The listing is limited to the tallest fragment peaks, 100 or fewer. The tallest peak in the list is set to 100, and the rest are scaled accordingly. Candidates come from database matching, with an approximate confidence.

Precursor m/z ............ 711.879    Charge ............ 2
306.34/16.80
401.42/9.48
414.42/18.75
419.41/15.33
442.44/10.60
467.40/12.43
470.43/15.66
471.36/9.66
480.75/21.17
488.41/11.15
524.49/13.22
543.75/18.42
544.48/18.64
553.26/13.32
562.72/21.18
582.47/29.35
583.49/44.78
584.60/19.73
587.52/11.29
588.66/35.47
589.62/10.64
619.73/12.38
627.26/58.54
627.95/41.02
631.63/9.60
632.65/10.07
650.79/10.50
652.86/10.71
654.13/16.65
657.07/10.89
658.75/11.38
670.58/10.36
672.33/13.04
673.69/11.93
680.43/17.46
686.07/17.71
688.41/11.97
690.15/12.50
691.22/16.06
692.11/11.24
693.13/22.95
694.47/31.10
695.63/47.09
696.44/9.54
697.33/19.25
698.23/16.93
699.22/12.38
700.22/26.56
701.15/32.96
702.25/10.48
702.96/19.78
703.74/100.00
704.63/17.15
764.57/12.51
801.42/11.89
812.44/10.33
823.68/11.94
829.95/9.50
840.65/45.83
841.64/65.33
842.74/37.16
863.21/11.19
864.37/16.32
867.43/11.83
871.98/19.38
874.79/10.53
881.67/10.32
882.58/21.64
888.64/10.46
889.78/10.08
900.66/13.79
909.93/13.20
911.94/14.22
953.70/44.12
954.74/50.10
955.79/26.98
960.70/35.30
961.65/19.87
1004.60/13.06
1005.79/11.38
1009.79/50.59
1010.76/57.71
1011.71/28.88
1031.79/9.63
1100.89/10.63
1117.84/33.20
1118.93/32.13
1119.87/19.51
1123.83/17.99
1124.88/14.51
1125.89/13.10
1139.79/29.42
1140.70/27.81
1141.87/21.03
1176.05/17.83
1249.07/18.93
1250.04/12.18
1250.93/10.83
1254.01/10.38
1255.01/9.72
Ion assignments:
  306.34 y2 +MR
  419.41 y3 +L
  582.47 y4 +Y
  840.65 y6 +EE
  953.70 y7 +L
  1139.79 y8 +W
  627.26 y9^2+ +L
  470.43 b4
  583.49 b5 +L
  841.64 b7 +EE
  1117.84 b9 +YL
  401.42 y3-H2O
  823.68 b7-H2O
  442.44 a4
  584.60 b5 13C
  842.74 b7 13C
Peptide matches:
#1 AVLWLEEYLMR, 99%
Mods: none
Matched intensity: 24%
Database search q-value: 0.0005
Neutral mass: 1421.743 Da
Stretches of unproven order: A1-V2, M10-R11

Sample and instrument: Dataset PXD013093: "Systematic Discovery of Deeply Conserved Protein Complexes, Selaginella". The specimen is from Selaginella moellendorffii. Sample conditions: run type: fraction series; material: green tissue; extract: native protein extract, size exclusion chromatography; fraction: SEC fraction 23. Digestion of the proteins employed trypsin. The instrument in this experiment was Orbitrap Fusion Lumos. MS2 resolution: low (0.5 m/z tolerance).